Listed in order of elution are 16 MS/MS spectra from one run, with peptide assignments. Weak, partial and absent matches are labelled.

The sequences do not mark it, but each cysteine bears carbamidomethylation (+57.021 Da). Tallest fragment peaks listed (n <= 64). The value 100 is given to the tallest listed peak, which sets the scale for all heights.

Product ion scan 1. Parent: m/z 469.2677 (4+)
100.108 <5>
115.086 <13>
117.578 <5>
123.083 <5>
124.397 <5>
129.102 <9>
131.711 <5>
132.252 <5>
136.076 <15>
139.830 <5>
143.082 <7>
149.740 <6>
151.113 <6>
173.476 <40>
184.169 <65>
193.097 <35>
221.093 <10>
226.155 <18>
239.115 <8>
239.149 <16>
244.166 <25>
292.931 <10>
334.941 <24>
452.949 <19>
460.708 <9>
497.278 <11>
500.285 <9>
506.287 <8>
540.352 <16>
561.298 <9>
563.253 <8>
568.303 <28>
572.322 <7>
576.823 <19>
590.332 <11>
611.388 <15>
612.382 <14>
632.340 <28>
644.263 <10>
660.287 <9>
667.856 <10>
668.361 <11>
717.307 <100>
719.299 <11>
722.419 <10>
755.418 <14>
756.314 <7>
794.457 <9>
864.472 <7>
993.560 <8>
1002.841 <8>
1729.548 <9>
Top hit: AAAEKPKPAAAEQAAPKPK, 0.90
Peak assignments:
115.086 a2
129.102 y1-18
143.082 b2
226.155 y2-18
244.166 y2
497.278 y10-17(2+)
540.352 y5
568.303 b6
611.388 y6
632.340 b13(2+)
667.856 b14(2+)
668.361 b14(2+) 13C
722.419 y7-17
864.472 b18(2+)

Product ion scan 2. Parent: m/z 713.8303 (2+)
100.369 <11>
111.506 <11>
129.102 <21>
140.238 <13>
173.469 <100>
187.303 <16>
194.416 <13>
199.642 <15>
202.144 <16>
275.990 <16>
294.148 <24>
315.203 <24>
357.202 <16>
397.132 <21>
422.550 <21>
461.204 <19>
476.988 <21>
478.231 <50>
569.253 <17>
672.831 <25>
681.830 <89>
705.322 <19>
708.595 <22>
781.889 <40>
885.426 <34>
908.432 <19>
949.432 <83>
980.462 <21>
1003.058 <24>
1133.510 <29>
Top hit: KFSDPEVQSDM(+15.99)K, 0.60
Peak assignments:
129.102 y1-18
294.148 y2
461.204 b4-17
478.231 b4
681.830 p-64(2+)
705.322 p-17(2+)
885.426 y8-64
949.432 y8
1133.510 b10

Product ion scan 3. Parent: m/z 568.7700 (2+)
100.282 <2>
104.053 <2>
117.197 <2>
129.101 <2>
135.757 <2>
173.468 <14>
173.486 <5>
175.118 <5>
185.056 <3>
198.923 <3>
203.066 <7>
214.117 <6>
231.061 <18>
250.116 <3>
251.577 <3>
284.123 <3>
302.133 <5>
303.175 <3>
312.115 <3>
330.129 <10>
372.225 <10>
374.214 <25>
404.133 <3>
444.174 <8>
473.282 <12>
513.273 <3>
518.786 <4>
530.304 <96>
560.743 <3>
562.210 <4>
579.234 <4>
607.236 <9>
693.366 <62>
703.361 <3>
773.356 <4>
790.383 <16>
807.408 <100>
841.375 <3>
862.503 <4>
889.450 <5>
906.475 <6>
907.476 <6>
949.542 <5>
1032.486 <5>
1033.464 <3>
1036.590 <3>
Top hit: DDVNYGVAQR, 0.99
Peak assignments:
175.118 y1
203.066 a2
214.117 internal-VN
231.061 b2
302.133 a3
303.175 y2
312.115 b3-18
330.129 b3
374.214 y3
444.174 b4
473.282 y4
513.273 y5-17
530.304 y5
607.236 b5
693.366 y6
790.383 y7-17
807.408 y7
889.450 y8-17
906.475 y8
907.476 y8 13C

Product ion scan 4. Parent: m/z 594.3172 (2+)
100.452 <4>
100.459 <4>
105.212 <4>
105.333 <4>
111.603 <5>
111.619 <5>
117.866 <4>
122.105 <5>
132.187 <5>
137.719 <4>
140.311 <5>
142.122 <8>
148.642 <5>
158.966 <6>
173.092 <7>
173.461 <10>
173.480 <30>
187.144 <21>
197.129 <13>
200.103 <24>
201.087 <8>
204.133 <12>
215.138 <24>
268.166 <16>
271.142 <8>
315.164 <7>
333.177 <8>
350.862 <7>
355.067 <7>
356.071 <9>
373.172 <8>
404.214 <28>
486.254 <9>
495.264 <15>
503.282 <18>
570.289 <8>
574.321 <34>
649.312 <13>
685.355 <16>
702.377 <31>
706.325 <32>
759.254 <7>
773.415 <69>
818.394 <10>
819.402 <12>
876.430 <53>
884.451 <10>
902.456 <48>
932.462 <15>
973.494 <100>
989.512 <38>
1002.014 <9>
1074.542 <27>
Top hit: LTAEAQAVAEGK, 0.99
Peak assignments:
173.092 internal-TA
187.144 a2
197.129 b2-18
200.103 internal-AQ
201.087 internal-AE
204.133 y2
215.138 b2
268.166 b3-18
271.142 internal-AQA
315.164 y3-18
333.177 y3
373.172 internal-TAEA
404.214 y4
486.254 b5
503.282 y5
574.321 y6
685.355 b7
702.377 y7
773.415 y8
884.451 y9-18
902.456 y9
973.494 y10
1074.542 y11

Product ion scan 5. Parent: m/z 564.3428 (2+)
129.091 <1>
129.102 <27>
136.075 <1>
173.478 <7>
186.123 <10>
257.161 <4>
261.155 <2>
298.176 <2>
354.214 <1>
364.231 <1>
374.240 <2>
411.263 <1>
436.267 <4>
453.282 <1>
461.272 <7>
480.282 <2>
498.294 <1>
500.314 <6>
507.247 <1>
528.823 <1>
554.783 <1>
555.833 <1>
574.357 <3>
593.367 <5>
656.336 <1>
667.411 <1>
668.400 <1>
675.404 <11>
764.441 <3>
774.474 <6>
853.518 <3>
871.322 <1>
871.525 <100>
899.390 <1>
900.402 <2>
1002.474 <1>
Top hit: AGKPVTISIGGK, 0.99
Peak assignments:
129.102 y1-18
186.123 y2-18
257.161 b3
261.155 y3
298.176 internal-PVT
354.214 b4
374.240 y4
411.263 internal-PVTI
436.267 y9(2+)
453.282 b5
461.272 y5
498.294 internal-PVTIS
500.314 y10(2+)
528.823 y11(2+)
555.833 p-17(2+)
574.357 y6
667.411 b7
675.404 y7
774.474 y8
853.518 y9-18
871.525 y9

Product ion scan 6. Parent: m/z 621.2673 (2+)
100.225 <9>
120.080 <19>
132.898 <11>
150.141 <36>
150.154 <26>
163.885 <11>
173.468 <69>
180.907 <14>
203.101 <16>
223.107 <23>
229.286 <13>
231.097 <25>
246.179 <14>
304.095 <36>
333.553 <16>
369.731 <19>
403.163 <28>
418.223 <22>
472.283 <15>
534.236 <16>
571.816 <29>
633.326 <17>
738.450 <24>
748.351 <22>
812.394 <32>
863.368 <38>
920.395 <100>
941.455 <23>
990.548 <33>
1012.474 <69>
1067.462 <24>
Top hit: SSFGDDELESR, 0.99
Peak assignments:
120.080 immonium F
534.236 y9(2+)
633.326 y5
748.351 y6
863.368 y7
920.395 y8
1067.462 y9

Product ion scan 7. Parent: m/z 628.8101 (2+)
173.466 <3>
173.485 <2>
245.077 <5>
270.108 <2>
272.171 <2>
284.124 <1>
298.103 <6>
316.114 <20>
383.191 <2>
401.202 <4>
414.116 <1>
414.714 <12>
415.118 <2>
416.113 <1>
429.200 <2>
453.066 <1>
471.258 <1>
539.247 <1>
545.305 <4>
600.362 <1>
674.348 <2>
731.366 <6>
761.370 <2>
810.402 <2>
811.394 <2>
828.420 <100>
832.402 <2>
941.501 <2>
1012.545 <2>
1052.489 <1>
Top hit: EDALPGESSVPR, 0.99
Peak assignments:
245.077 b2
272.171 y2
284.124 internal-PGE
298.103 b3-18
316.114 b3
401.202 a4
414.714 y8(2+)
429.200 b4
471.258 y9(2+)
545.305 y5
674.348 y6
731.366 y7
810.402 y8-18
811.394 y8-17
828.420 y8
941.501 y9
1012.545 y10

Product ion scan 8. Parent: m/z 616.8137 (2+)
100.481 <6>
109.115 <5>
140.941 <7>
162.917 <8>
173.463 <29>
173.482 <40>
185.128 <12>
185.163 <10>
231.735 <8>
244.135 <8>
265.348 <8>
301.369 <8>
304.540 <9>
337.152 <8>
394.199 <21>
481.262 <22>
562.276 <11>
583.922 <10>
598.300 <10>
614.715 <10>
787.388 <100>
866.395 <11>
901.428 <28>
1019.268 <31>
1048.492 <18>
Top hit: IAFNPQQCVR, 0.90
Peak assignments:
185.128 b2
394.199 y6(2+)
562.276 y4
787.388 y6
901.428 y7
1048.492 y8

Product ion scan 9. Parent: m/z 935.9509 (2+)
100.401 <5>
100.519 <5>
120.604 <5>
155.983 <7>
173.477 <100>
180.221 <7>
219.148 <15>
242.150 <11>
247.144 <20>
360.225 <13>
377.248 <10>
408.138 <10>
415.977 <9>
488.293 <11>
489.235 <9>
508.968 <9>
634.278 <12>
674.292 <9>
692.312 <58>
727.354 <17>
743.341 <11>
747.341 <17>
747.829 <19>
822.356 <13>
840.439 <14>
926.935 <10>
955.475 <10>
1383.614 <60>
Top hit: FVLQPSDEDIHTANER, 0.90
Peak assignments:
219.148 a2
242.150 internal-LQ
247.144 b2
360.225 b3
488.293 b4
489.235 y4
692.312 y12(2+)
727.354 y6
747.341 y13-18(2+)
747.829 y13-17(2+)
840.439 y7
926.935 p-18(2+)
955.475 y8
1383.614 y12

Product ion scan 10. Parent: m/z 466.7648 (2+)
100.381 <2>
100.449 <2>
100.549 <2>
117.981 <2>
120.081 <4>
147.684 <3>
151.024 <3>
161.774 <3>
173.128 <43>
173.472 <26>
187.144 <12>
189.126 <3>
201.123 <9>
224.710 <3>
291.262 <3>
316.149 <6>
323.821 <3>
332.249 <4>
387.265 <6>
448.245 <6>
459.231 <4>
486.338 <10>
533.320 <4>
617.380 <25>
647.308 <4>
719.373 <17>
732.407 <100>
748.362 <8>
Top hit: TVDMVIVR, 0.99
Peak assignments:
173.128 a2
201.123 b2
316.149 b3
387.265 y3
486.338 y4
617.380 y5
732.407 y6

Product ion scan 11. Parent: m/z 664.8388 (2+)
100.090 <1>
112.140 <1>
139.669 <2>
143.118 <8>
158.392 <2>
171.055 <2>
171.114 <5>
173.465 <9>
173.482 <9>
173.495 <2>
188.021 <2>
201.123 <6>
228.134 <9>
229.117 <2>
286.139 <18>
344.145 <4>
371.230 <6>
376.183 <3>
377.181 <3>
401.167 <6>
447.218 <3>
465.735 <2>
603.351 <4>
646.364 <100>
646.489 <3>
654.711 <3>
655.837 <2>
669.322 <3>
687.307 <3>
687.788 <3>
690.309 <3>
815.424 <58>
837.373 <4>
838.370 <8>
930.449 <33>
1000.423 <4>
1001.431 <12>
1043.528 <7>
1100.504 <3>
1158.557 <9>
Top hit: GLDIDPDNTQLK, 0.90
Peak assignments:
143.118 a2
171.114 b2
201.123 internal-LD-28
229.117 internal-LD
286.139 b3
344.145 internal-DID
371.230 y3-17
465.735 y8(2+)
603.351 y5
655.837 p-18(2+)
669.322 internal-PDNTQL
815.424 y7
930.449 y8
1043.528 y9
1158.557 y10

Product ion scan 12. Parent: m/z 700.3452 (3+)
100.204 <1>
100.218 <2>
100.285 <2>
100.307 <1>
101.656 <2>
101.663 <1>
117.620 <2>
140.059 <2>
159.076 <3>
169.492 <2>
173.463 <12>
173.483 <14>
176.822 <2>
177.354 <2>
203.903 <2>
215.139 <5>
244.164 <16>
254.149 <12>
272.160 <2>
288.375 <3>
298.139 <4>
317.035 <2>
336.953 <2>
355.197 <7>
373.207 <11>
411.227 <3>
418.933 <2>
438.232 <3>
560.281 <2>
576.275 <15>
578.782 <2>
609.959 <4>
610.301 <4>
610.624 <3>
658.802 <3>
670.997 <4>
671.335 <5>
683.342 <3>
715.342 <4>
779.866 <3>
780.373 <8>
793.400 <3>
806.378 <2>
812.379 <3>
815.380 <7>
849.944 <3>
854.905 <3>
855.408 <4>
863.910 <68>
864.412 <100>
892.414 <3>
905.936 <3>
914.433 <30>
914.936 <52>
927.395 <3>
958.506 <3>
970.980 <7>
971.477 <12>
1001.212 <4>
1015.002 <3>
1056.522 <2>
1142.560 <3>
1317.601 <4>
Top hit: ASITPAELSSSKDEFYEPK, 0.99
Peak assignments:
159.076 b2
244.164 y2
254.149 b3-18
272.160 b3
298.139 internal-PAE
355.197 b4-18
373.207 b4
609.959 y16(3+)
658.802 y11(2+)
683.342 y5
715.342 y12(2+)
779.866 y13(2+)
806.378 y14-18(2+)
812.379 y6
815.380 y14(2+)
854.905 b16-18(2+)
855.408 b16-18(2+) 13C
863.910 b16(2+)
864.412 b16(2+) 13C
914.433 y16(2+)
914.936 y16(2+) 13C
970.980 y17(2+)
971.477 y17(2+) 13C

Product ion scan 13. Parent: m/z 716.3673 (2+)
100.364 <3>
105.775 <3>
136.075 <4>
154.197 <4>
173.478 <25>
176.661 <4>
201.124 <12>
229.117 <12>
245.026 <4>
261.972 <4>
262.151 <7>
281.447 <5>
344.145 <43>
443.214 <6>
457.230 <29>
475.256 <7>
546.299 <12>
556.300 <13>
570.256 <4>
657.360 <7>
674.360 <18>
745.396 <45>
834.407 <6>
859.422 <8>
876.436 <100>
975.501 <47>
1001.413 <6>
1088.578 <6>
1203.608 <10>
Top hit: DIDLVMAQANVSR, 0.99
Peak assignments:
201.124 a2
229.117 b2
262.151 y2
344.145 b3
457.230 b4
475.256 y4
546.299 y5
556.300 b5
674.360 y6
745.396 y7
859.422 y8-17
876.436 y8
975.501 y9
1088.578 y10
1203.608 y11

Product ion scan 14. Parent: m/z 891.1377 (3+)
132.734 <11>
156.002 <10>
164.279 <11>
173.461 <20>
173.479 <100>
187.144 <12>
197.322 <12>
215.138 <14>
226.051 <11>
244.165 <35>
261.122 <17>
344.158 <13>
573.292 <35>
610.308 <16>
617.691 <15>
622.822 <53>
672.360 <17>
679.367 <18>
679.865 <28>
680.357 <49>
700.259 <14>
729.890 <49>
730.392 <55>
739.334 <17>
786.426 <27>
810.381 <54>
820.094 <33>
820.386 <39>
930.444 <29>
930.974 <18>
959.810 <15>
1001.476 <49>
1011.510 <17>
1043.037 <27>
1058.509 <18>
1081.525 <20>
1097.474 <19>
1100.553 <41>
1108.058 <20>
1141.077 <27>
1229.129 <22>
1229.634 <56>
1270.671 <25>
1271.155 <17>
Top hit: ITPYLSHPAHIEVIVAEEEEAVPK, 0.90
Peak assignments:
187.144 a2
215.138 b2
244.165 y2
672.360 y6
680.357 b12(2+)
729.890 b13(2+)
730.392 b13(2+) 13C
786.426 b14(2+)
930.444 y8
1001.476 y9
1100.553 y10
1229.129 y22(2+)
1229.634 y22(2+) 13C
1270.671 y23-18(2+)
1271.155 y23-17(2+)

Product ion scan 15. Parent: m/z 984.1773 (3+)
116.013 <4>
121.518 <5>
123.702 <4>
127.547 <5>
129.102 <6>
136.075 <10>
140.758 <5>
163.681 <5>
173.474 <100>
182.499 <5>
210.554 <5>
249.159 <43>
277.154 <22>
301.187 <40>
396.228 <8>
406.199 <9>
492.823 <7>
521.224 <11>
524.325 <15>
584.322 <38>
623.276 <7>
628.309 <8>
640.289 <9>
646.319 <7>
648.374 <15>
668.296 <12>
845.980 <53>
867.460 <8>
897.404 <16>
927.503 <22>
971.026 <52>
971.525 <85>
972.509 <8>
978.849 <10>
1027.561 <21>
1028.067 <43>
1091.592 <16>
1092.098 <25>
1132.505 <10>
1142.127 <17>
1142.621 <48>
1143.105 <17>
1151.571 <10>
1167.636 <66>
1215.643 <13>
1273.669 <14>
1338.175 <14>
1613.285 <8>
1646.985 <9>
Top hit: YIEDFTQISYPANIKPPSSSIGQIPGK, 0.90
Peak assignments:
129.102 y1-18
136.075 immonium Y
249.159 a2
277.154 b2
301.187 y3
406.199 b3
521.224 b4
584.322 y12(2+)
648.374 y13(2+)
668.296 b5
845.980 y17(2+)
897.404 b7
927.503 y18(2+)
971.026 y19(2+)
971.525 y19(2+) 13C
1027.561 y20(2+)
1028.067 y20(2+) 13C
1091.592 y21(2+)
1092.098 y21(2+) 13C
1142.127 y22(2+)
1167.636 y12
1215.643 y23(2+)

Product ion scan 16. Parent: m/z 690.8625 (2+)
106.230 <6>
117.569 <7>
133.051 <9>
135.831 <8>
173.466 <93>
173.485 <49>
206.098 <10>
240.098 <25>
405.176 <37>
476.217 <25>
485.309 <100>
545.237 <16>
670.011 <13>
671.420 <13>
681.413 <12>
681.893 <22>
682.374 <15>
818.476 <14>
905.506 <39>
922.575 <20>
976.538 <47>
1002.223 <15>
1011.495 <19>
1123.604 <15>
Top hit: (+42.01)-SQFASFSVPQIK, 0.99
Peak assignments:
240.098 b2-18
405.176 b3
476.217 b4
485.309 y4
545.237 b5-18
671.420 y6
818.476 y7
905.506 y8
976.538 y9
1123.604 y10

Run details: The material is from Schizosaccharomyces japonicus. Recorded for this sample: material: vegetative cells; genotype: Pab2-TurboID fusion; treatment: bait: Pab2-TurboID proximity labeling; extract: streptavidin enrichment of biotinylated proteins. The sample was digested using trypsin. Peptides were fragmented with HCD and the spectra were recorded on Orbitrap Fusion.